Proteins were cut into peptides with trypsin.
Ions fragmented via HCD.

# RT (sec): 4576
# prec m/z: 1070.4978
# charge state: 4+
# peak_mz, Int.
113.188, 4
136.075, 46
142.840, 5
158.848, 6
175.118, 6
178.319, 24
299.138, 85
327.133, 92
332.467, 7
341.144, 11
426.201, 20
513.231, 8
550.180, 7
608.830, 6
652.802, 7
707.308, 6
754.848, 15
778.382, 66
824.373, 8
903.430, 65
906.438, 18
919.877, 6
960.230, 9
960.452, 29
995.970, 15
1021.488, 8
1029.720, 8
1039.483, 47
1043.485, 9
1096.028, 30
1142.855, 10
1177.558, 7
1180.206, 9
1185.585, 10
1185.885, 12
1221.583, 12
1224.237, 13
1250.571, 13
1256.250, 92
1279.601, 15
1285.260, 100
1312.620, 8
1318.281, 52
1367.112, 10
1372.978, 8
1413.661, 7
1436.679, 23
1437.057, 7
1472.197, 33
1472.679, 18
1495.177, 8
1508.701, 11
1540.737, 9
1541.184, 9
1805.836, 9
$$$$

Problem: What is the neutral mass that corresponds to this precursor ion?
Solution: 4277.962 Da, the result of (m/z minus 1.00728) times 4.

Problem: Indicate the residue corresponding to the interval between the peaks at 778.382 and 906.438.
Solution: It works out to 128.056, which fits glutamine (Q) (residue mass 128.059).

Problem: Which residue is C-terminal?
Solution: Arginine, symbol R.

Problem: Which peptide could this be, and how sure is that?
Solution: YYVSPDQFAQHPLYESYLSANPSLGFSSSHQPGSAQYR (confidence 99%)

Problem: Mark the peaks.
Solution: Imm-Y (136.075), y1 (175.118), a2 (299.138), b2 (327.133), int PDQ (341.144), b3 (426.201), b4 (513.231), y12^2 (652.802), b6-H2O (707.308), y14^2 (754.848), y7 (778.382), y17^2 (903.430), y8 (906.438), y18^2 (960.452), y19^2 (995.970), y20^2 (1039.483), y9 (1043.485), y21^2 (1096.028), y31^3 (1142.855), y22^2 (1177.558), y34^3 (1256.250), y35^3 (1285.260), y36^3 (1318.281), y25^2 (1367.112), y27^2 (1472.197), y14 (1508.701), y28^2 (1540.737), y17 (1805.836)

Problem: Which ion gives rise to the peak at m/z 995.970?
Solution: The m/z 995.970 peak is y19^2, meaning the last 19 residues (ANPSLGFSSSHQPGSAQYR), charge 2+.